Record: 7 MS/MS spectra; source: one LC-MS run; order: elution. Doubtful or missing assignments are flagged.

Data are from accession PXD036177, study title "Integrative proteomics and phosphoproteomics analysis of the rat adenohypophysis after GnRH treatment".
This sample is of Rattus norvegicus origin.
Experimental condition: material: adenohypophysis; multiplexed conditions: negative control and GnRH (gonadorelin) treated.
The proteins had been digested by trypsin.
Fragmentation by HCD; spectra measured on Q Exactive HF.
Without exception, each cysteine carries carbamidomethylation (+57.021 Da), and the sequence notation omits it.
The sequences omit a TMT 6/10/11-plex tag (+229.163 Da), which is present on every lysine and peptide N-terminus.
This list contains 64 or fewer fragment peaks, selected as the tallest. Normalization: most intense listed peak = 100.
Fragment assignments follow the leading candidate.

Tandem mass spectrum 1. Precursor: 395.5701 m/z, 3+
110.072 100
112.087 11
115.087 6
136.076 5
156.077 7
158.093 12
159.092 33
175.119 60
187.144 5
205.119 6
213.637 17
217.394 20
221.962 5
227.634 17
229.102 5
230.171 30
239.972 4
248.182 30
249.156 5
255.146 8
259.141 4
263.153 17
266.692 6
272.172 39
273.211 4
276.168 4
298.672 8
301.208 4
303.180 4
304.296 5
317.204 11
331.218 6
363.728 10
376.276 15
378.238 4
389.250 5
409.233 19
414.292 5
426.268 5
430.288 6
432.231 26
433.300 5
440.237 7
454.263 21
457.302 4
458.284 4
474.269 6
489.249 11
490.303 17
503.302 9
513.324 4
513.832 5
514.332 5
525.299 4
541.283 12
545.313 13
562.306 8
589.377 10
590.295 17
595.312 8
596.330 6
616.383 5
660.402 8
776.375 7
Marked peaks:
175.119  y1+
276.168  y2+
389.250  y3+
490.303  y4+
589.377  y5+
660.402  y6+
317.204  b1+
454.263  b2+
227.634  b2++
525.299  b3+
263.153  b3++
596.330  b4+
298.672  b4++
158.093  y1-NH3+
259.141  y2-NH3+
426.268  a2+
110.072  imm H
112.087  imm R-NH3
230.171  tag ion
Best hit: SHAAVTITR [confident, 99%]
Bonds covered: 8 of 8; From protein: ATP binding cassette subfamily A member 8 (Abca8, A0ABK0L139); Residues the ladder does not order: none
Further peaks fit a co-eluting peptide: SDGTWHPR (3+), giving y2+ 272.172, y3+ 409.233, b2+ 432.231, b3+ 489.249, y4+ 595.312, b5+ 776.375

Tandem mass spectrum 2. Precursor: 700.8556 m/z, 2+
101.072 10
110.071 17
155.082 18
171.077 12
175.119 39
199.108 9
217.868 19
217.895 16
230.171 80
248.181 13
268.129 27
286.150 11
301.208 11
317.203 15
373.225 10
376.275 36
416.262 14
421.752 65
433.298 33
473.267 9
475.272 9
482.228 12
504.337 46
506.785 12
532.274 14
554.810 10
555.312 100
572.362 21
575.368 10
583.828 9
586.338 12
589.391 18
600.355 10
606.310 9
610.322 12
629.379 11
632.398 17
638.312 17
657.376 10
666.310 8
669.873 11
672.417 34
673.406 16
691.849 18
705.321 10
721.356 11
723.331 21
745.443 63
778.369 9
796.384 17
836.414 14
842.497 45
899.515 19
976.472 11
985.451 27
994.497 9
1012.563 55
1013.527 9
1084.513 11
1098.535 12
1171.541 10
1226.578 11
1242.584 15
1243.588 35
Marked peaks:
175.119  y1+
416.262  y3+
1084.513  y9+
317.203  b1+
475.272  b3+
606.310  b4+
985.451  b7+
1098.535  b8+
286.150  y2-NH3+
778.369  y6-NH3+
691.849  prec-H2O++
101.072  imm Q
230.171  tag ion
Best hit: SASMYSEIQR [probable, 90%]
Bonds covered: 6 of 9; From protein: Actin-associated protein FAM107A (RGD1306327, A6K0B1); Residues the ladder does not order: A2-S3, Y5-E7

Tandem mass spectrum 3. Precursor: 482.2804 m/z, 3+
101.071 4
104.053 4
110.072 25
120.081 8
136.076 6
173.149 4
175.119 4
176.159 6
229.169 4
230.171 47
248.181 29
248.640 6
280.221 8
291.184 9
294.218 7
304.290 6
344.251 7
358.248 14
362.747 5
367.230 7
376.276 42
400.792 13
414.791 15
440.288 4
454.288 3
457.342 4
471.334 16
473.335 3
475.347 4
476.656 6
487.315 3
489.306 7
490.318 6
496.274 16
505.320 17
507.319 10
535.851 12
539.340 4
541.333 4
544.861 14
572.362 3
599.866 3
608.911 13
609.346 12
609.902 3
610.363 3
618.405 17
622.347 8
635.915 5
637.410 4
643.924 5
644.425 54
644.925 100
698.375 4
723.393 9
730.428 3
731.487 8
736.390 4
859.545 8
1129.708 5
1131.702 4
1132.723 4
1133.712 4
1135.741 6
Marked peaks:
376.276  y1+
507.319  y2+
622.347  y3+
723.393  y4+
367.230  b1+
496.274  b2+
248.640  b2++
489.306  y2-H2O+
104.053  imm M
110.072  imm H
230.171  tag ion
Best hit: HEILTDMK [confident, 99%]
Bonds covered: 6 of 7; From protein: ERCC excision repair 5, endonuclease (Ercc5, D3ZTV2); Residues the ladder does not order: none

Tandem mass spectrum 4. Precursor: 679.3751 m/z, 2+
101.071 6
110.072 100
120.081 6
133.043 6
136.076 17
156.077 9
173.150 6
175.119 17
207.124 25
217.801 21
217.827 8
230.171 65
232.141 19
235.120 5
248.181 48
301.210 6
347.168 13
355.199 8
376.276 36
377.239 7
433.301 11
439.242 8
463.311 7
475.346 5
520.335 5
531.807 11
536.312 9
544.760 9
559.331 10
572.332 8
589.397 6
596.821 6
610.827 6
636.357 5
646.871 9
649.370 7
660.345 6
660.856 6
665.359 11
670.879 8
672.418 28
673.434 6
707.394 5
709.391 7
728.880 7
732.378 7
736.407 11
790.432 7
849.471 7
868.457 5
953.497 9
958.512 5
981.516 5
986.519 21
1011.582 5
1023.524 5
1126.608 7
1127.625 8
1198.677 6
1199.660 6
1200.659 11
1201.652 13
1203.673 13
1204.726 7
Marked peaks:
175.119  y1+
232.141  y2+
347.168  y3+
981.516  y9+
377.239  b1+
589.397  b3+
1011.582  b7+
1126.608  b8+
110.072  imm H
120.081  imm F
230.171  tag ion
Best hit: FLVVAHDDGR [confident, 99%]
Bonds covered: 5 of 9; From protein: Fascin (Fscn1, P85845); Residues the ladder does not order: L2-V3, V4-D7

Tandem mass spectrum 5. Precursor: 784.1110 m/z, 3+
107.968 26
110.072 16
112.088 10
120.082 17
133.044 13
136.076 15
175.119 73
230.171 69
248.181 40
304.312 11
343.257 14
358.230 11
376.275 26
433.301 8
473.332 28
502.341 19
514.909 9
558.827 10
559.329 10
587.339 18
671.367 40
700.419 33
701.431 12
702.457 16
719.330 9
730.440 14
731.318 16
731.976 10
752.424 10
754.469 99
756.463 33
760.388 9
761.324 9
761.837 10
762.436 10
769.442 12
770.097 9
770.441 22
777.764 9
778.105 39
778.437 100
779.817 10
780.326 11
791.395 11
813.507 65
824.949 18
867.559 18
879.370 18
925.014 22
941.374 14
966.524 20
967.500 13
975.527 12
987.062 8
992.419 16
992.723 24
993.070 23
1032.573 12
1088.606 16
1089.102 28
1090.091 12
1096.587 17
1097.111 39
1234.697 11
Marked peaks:
175.119  y1+
502.341  y4+
1234.697  y10+
824.949  y13++
702.457  b2+
558.827  b5++
925.014  b11++
975.527  b12++
1088.606  b14++
1032.573  y8-H2O+
770.441  b9-NH3++
966.524  b12-H2O++
778.105  prec-H2O+++
778.437  prec-NH3+++
112.088  imm R-NH3
136.076  imm Y
230.171  tag ion
559.329  b5++ isotope
1089.102  b14++ isotope
Best hit: KDREELAQQYETILR [probable, 90%]
Bonds covered: 5 of 14; From protein: Synaptic vesicle glycoprotein 2A (Sv2a, Q02563); Residues the ladder does not order: K1-D2, R3-E5, L6-E11
Further peaks fit a co-eluting peptide: QTGAILPPSPK (2+), giving y1+ 376.275, y2+ 473.332, b4+ 587.339, b5+ 700.419, y5+ 754.469, b6+ 813.507, y6+ 867.559

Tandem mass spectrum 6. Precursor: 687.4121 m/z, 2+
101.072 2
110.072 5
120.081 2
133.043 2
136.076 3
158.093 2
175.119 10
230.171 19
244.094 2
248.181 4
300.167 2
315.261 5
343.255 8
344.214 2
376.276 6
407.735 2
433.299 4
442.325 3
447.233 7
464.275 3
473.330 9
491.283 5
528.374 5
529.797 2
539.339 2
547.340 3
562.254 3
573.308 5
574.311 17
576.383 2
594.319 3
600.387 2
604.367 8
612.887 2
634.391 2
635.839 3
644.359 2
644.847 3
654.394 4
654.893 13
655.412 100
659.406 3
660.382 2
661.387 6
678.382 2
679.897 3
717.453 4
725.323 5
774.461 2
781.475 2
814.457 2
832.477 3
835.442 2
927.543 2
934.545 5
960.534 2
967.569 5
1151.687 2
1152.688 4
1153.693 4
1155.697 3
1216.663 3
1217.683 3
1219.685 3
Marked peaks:
175.119  y1+
600.387  y6+
343.255  b1+
158.093  y1-NH3+
300.167  y3-NH3+
967.569  y10-CH4SO+
781.475  b6-CH4SO+
315.261  a1+
655.412  prec-CH4SO++
101.072  imm Q
230.171  tag ion
Best hit: LGM(ox)VQAIVAAR [likely, 70%]; IAEVGAGGNK [unlikely, 10%]

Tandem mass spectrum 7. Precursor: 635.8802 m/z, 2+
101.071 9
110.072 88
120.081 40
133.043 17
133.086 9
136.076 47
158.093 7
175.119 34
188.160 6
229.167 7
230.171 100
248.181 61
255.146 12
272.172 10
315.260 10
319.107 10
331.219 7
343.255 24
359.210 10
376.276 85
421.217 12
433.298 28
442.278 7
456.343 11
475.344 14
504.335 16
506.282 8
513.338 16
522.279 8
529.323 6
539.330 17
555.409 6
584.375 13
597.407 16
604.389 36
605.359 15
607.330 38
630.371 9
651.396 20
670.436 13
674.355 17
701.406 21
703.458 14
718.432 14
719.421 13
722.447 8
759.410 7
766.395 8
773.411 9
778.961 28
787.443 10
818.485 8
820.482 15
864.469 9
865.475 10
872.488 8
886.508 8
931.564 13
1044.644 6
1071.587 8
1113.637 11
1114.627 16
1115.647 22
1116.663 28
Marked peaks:
175.119  y1+
272.172  y2+
597.407  y5+
331.219  b1+
674.355  b4+
787.443  b5+
886.508  b6+
158.093  y1-NH3+
255.146  y2-NH3+
230.171  tag ion
Best hit: TVEDLVLPR [probable, 90%]
Bonds covered: 6 of 8; From protein: F-box DNA helicase 1 (Fbh1, A6JLR6); Residues the ladder does not order: V2-D4
Further peaks fit a co-eluting peptide: GLETAYCIDSMGK (3+), giving y1+ 376.276, y2+ 433.298, b3+ 529.323, b4+ 630.371, b5+ 701.406, y5+ 766.395, b6+ 864.469